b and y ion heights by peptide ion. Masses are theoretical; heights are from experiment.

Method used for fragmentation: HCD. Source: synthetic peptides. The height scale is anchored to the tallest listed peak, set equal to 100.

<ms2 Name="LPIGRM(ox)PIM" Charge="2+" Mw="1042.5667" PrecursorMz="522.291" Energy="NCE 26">
<mz>150.0583 211.1441 263.1424 324.2282 342.6967 360.1952 381.2496 391.2231 417.2222 447.7651 465.7486 507.2306 537.3508 663.3317 684.3862 720.3531 781.4389 833.4372 894.5229 930.4899</mz>
<intensity>7 17 1 4 3 3 1 18 4 38 100 1 1 1 6 20 2 22 4 9</intensity>
<label>"y1" "b2" "y2" "b3" "b6++" "y3" "b4" "b7++" "y7++" "b8++" "y8++" "y4" "b5" "y5" "b6" "y6" "b7" "y7" "b8" "y8"</label>
</ms2>

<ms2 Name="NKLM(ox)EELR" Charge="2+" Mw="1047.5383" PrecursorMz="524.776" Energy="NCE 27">
<mz>175.1190 243.1452 288.2030 356.2292 403.7075 417.2456 467.7549 503.2646 546.2882 632.3073 693.3236 761.3498 806.4077 874.4339</mz>
<intensity>8 32 33 24 1 6 32 5 14 2 54 12 100 3</intensity>
<label>"y1" "b2" "y2" "b3" "y6++" "y3" "y7++" "b4" "y4" "b5" "y5" "b6" "y6" "b7"</label>
</ms2>

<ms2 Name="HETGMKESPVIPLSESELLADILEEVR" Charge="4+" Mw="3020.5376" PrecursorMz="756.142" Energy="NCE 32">
<mz>175.1190 267.1088 274.1874 368.1565 379.7240 403.2299 425.1779 436.2202 437.2375 450.6976 473.9149 502.9255 529.2980 532.2725 545.9398 548.7582 556.2184 574.9504 585.8401 605.3002 617.9646 645.3566 653.8267 655.6593 684.3134 693.3540 710.3687 717.0330 753.8847 755.3754 758.4407 818.4060 861.9220 873.4677 900.3880 926.4433 944.5048 982.9854 1039.5273 1057.5887 1096.5092 1132.5593 1170.6729 1189.1014 1209.5933 1299.7155</mz>
<intensity>25 12 27 2 2 23 1 4 1 3 3 2 4 68 2 16 6 4 2 98 3 77 8 7 3 6 22 2 10 2 32 22 14 79 4 86 100 37 5 32 5 15 7 2 28 2</intensity>
<label>"y1" "b2" "y2" "b3" "y6++" "y3" "b4" "b12+++" "y7++" "b8++" "b13+++" "b14+++" "y9++" "y4" "b15+++" "b10++" "b5" "b16+++" "y10++" "b11++" "b17+++" "y5" "b12++" "b18+++" "b6" "b19+++" "b13++" "b20+++" "b14++" "b21+++" "y6" "b15++" "b16++" "y7" "b8" "b17++" "y8" "b18++" "b19++" "y9" "b10" "b21++" "y10" "b22++" "b11" "y11"</label>
</ms2>

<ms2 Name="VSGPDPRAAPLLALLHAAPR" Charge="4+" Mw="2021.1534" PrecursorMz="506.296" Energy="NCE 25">
<mz>175.1190 187.1077 244.1292 272.1717 276.1561 332.6981 343.2088 389.2401 391.2485 414.2459 424.7587 456.2089 474.7485 481.3007 522.9912 551.3049 561.3336 586.3691 587.8326 593.6844 612.6916 623.3511 641.7023 657.4062 664.3889 777.4730 783.9832 848.5101 851.4370</mz>
<intensity>1 7 1 1 3 1 1 1 1 3 1 13 1 1 100 5 1 1 1 4 42 1 55 1 2 1 1 1 1</intensity>
<label>"y1" "b2" "b3" "y2" "y5++" "y6++" "y3" "y7++" "y11+++" "y4" "y8++" "b5" "b10++" "y9++" "y15+++" "y5" "y16+++" "y11++" "b12++" "y17+++" "y18+++" "b13++" "y19+++" "y13++" "y6" "y7" "y15++" "y8" "b9"</label>
</ms2>

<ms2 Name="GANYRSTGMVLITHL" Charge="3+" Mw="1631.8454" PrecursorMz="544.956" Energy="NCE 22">
<mz>129.0659 132.1019 242.1499 243.1088 269.1608 281.6403 298.6920 348.2262 370.2085 375.6801 404.1908 413.7464 469.7111 483.2926 519.2453 562.2732 575.7873 596.3766 614.3475 632.3293 649.3052 695.4450 695.8792 750.3529 752.9007 807.3744 883.5070 938.4149 1037.4833 1150.5674</mz>
<intensity>8 3 1 1 14 1 19 15 25 1 2 1 18 68 27 4 11 100 7 1 1 29 13 7 51 13 6 57 28 3</intensity>
<label>"b2" "y1" "y4++" "b3" "y2" "b5++" "y5++" "y6++" "y3" "b7++" "b8++" "y7++" "b9++" "y4" "b10++" "b5" "b11++" "y5" "y11++" "b12++" "b6" "y6" "y12++" "b7" "y13++" "b8" "y8" "b9" "b10" "b11"</label>
</ms2>

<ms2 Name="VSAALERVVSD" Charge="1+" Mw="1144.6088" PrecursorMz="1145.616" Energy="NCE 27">
<mz>442.2660 571.3086 575.3148 704.3574 727.4097 826.4781 925.5466 959.5156 1012.5786</mz>
<intensity>8 7 53 8 23 12 17 8 100</intensity>
<label>"b5" "b6" "y5" "y6" "b7" "b8" "b9" "y9" "b10"</label>
</ms2>

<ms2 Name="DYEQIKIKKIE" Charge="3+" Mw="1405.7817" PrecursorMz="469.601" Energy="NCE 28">
<mz>148.0604 261.1445 279.0975 315.7129 379.7604 389.2395 408.1401 436.3024 500.3317 517.3344 536.1987 564.8530 573.8295 630.4185 646.3846 758.5134 871.5975 890.4618</mz>
<intensity>5 5 9 2 5 5 2 6 14 6 1 100 1 5 12 4 3 1</intensity>
<label>"y1" "y2" "b2" "y5++" "y6++" "y3" "b3" "y7++" "y8++" "y4" "b4" "y9++" "b9++" "y5" "y10++" "y6" "y7" "b7"</label>
</ms2>

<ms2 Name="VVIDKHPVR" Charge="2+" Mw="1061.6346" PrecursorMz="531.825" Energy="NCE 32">
<mz>175.1190 199.1441 318.7007 371.2401 427.2551 432.7561 482.2903 508.2990 636.3940 751.4210 864.5050</mz>
<intensity>55 87 27 69 12 100 61 86 59 73 93</intensity>
<label>"y1" "b2" "y5++" "y3" "b4" "y7++" "y8++" "y4" "y5" "y6" "y7"</label>
</ms2>

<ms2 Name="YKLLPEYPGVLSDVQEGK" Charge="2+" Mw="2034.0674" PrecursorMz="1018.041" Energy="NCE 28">
<mz>147.1128 204.1343 292.1656 333.1768 405.2496 461.2354 518.3337 560.3038 564.7984 615.3865 646.3301 675.3308 738.3926 744.4291 759.3777 762.3629 815.9198 875.4469 907.4924 916.4775 936.5093 974.5153 1004.5452 1031.5367 1128.5895 1160.6350 1273.7191 1291.6528 1360.7511 1420.6954 1475.7781 1517.7482 1574.8464 1630.8323 1702.9050 1743.9164 1831.9476</mz>
<intensity>1 5 24 5 30 5 44 9 1 1 2 3 1 5 10 9 9 10 14 1 3 2 1 3 48 3 2 11 1 4 3 100 2 9 1 5 2</intensity>
<label>"y1" "y2" "b2" "y3" "b3" "y4" "b4" "y5" "y11++" "b5" "y12++" "y6" "b13++" "b6" "y14++" "y7" "y15++" "y8" "b7" "b16++" "y17++" "y9" "b8" "y10" "y11" "b10" "b11" "y12" "b12" "y13" "b13" "y14" "b14" "y15" "b15" "y16" "b16"</label>
</ms2>

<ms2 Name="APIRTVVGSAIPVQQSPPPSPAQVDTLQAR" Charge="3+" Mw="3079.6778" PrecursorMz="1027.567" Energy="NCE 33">
<mz>169.0972 175.1190 282.1812 374.2146 476.7823 549.7988 588.3464 641.8411 690.3675 703.3734 737.4669 738.8939 782.4099 802.4418 930.5003 952.5574 1065.6415 1098.5902 1185.6222 1261.7627 1282.6750 1379.7278 1389.8213 1476.7805 1517.8799 1563.8125 1604.9119</mz>
<intensity>4 9 3 4 4 10 20 9 82 8 5 100 5 8 4 20 75 21 5 8 28 29 6 51 5 9 25</intensity>
<label>"b2" "y1" "b3" "y3" "b10++" "y10++" "y5" "y12++" "y13++" "y6" "b7" "y14++" "y15++" "y7" "y8" "b10" "b11" "y10" "y11" "b13" "y12" "y13" "b14" "y14" "b15" "y15" "b16"</label>
</ms2>

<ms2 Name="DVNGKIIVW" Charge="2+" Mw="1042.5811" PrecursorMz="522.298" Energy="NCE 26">
<mz>205.0972 215.1026 304.1656 314.1767 329.1456 370.7187 386.1670 415.2502 417.2496 420.2529 464.7844 514.2620 530.3337 627.3461 658.4286 715.4501 740.4301 829.4930 839.4985</mz>
<intensity>100 30 31 1 5 2 2 3 1 1 1 6 1 18 2 15 52 60 82</intensity>
<label>"y1" "b2" "y2" "b6++" "b3" "b7++" "b4" "y7++" "y3" "b8++" "y8++" "b5" "y4" "b6" "y5" "y6" "b7" "y7" "b8"</label>
</ms2>

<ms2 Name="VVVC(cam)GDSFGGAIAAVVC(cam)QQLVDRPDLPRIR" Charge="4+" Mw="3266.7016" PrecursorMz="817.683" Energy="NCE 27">
<mz>175.1190 199.1441 298.2125 327.7241 341.5454 458.2432 511.8145 589.3212 622.3440 630.2916 654.4410 764.0986 783.1058 802.1129 851.1357 880.1464 883.4781 918.4887 933.0123 937.4958 982.5466 990.8394 1018.0651 1023.8622 1053.5836 1202.6658</mz>
<intensity>14 100 34 24 4 12 17 4 5 6 5 7 6 46 16 22 20 16 11 77 13 82 14 59 18 10</intensity>
<label>"y1" "b2" "b3" "y5++" "y8+++" "b4" "y8++" "y14+++" "y15+++" "b6" "y5" "y20+++" "y21+++" "y22+++" "y23+++" "y24+++" "y14++" "y25+++" "y15++" "y26+++" "y16++" "y27+++" "y17++" "y28+++" "y18++" "y22++"</label>
</ms2>